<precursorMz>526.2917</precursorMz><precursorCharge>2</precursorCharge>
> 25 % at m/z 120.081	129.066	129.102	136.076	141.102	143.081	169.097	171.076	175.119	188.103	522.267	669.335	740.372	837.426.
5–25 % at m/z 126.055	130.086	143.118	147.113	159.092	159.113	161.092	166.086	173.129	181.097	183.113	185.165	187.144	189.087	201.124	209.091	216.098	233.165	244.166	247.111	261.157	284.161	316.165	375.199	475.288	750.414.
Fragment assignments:
120.081 imm F
171.076 b2-H2O
129.102 y1-H2O
147.113 y1
261.157 y2
161.092 a2
750.414 y6
130.086 y1-NH3
189.087 b2
284.161 b3-H2O
475.288 y4
Match: STLFQTINK (prob. 99%)
Modified residues: none
Chemical formula: C47H78N12O15
Precursor error: -2.0 ppm
Bonds covered: 5 of 8
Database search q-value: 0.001
Order not shown by the fragments: S1-T2, F4-Q5, T6-I7

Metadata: Taxon: Gallus gallus. The study asks how gut bacteria of laying hens use myo-inositol, using anaerobic enrichment cultures from ileal and caecal digesta of three hens grown in minimal medium without myo-inositol, with unlabelled myo-inositol or with 13C-labelled myo-inositol. Cultures were sampled over a 36 h time course for metaproteomics with protein stable-isotope probing and 13C-NMR metabolomics. Sample details: material: enrichment culture cell pellet from caecal digesta; treatment: 13C-labelled myo-inositol, 1 mM; dose: 1 mM; time: 8 hour incubation; medium: anaerobic minimal medium, 39 °C. enzyme=trypsin. The instrument in this experiment was Q Exactive HF; ions were fragmented by HCD.